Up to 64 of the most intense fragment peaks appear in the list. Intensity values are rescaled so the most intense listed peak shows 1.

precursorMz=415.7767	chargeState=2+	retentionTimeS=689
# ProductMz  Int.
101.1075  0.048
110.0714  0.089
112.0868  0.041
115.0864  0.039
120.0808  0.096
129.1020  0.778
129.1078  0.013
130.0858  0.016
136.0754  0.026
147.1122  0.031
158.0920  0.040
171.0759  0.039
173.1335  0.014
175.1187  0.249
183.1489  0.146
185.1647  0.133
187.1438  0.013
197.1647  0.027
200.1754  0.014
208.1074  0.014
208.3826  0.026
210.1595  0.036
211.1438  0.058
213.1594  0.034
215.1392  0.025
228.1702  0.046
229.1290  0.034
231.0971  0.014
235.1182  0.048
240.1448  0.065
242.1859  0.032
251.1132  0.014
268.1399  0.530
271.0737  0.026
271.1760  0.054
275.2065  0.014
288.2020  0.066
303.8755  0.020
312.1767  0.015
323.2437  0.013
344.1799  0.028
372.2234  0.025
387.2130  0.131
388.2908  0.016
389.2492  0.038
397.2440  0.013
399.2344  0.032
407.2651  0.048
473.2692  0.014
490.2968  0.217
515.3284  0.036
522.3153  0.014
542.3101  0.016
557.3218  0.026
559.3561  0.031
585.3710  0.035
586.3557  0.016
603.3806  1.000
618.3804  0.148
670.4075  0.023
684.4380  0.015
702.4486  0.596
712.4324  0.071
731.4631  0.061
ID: KVLTTIR
Est. probability: 99%
Modifications: none | Elemental formula: C37H71N11O10 | Monoisotopic mass: 829.5385 Da | Share of listed intensity explained: 51% | Bonds covered: 6 of 6 | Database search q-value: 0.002 | Protein match: DDB1- and CUL4-associated factor 6 (DCAF6, Q58WW2) | Measured neutral mass: 829.539 Da
Ion assignments: 175.1187 [y(1)], 288.2020 [y(2)], 389.2492 [y(3)], 490.2968 [y(4)], 603.3806 [y(5)], 702.4486 [y(6)], 228.1702 [b(2)], 158.0920 [y(1)-NH3], 271.1760 [y(2)-NH3], 372.2234 [y(3)-NH3], 473.2692 [y(4)-NH3], 585.3710 [y(5)-H2O], 586.3557 [y(5)-NH3], 684.4380 [y(6)-H2O], 210.1595 [b(2)-H2O], 211.1438 [b(2)-NH3], 323.2437 [b(3)-H2O], 101.1075 [a(1)], 200.1754 [a(2)], 407.2651 [precursor-NH3++], 185.1647 [internal-VL-CO], 187.1438 [internal-LT-CO], 213.1594 [internal-VL], 215.1392 [internal-LT], 112.0868 [Imm-R-NH3]

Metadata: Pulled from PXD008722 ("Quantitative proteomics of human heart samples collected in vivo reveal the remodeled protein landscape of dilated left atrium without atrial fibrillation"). The sample was sourced from Homo sapiens. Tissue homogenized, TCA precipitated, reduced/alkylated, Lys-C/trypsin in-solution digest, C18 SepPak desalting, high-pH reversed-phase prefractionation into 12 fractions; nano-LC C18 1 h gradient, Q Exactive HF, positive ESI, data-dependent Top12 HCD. Sample details: material: right atrium biopsy; clinical group: mitral valve regurgitation; fraction: 1. Digestion of the proteins employed trypsin. The experiment used HCD for fragmentation.